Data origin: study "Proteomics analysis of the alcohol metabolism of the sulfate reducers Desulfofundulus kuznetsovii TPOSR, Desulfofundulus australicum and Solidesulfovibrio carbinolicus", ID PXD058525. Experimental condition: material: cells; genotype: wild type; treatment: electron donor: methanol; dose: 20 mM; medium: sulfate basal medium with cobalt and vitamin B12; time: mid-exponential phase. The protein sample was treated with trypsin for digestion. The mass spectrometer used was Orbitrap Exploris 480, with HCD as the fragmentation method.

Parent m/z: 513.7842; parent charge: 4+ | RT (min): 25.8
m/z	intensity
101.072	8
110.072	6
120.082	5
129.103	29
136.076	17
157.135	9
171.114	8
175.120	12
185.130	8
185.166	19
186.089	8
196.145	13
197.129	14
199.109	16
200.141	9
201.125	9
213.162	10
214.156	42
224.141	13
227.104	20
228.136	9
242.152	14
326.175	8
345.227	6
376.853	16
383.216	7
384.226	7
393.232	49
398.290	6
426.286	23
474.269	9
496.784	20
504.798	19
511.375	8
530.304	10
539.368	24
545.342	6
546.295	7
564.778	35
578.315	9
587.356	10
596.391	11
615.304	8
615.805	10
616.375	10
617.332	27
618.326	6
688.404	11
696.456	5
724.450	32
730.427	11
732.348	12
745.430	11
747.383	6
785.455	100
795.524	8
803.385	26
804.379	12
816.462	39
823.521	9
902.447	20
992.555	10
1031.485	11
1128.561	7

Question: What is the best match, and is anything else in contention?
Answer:
* RLGVIGQVTPEVADAYHAR - confident, 99%

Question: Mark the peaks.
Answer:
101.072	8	Imm-Q
110.072	6	Imm-H
120.082	5	n/a
129.103	29	n/a
136.076	17	Imm-Y
157.135	9	n/a
171.114	8	n/a
175.120	12	y1
185.130	8	n/a
185.166	19	n/a
186.089	8	n/a
196.145	13	n/a
197.129	14	n/a
199.109	16	n/a
200.141	9	n/a
201.125	9	n/a
213.162	10	n/a
214.156	42	n/a
224.141	13	n/a
227.104	20	n/a
228.136	9	n/a
242.152	14	n/a
326.175	8	int. PEV
345.227	6	n/a
376.853	16	y10^3
383.216	7	y3
384.226	7	n/a
393.232	49	n/a
398.290	6	a4
426.286	23	b4
474.269	9	n/a
496.784	20	n/a
504.798	19	n/a
511.375	8	a5
530.304	10	n/a
539.368	24	b5
545.342	6	n/a
546.295	7	n/a
564.778	35	y10^2
578.315	9	n/a
587.356	10	n/a
596.391	11	b6
615.304	8	y11^2
615.805	10	y11^2 13C
616.375	10	n/a
617.332	27	n/a
618.326	6	n/a
688.404	11	n/a
696.456	5	a7
724.450	32	b7
730.427	11	n/a
732.348	12	y6
745.430	11	n/a
747.383	6	n/a
785.455	100	n/a
795.524	8	a8
803.385	26	y7
804.379	12	n/a
816.462	39	n/a
823.521	9	b8
902.447	20	y8
992.555	10	n/a
1031.485	11	y9
1128.561	7	y10

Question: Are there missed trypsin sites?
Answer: 1 altogether: after R1.

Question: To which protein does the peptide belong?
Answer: Phenylalanine--tRNA ligase beta subunit (pheT, A0A4V0YR52, Solidesulfovibrio carbinolicus), residues 664 to 682.

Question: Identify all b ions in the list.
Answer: b4, b5, b6, b7 and b8.

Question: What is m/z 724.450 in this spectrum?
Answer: mz=724.450; ion=b7; description=the first 7 residues (RLGVIGQ), charge 1+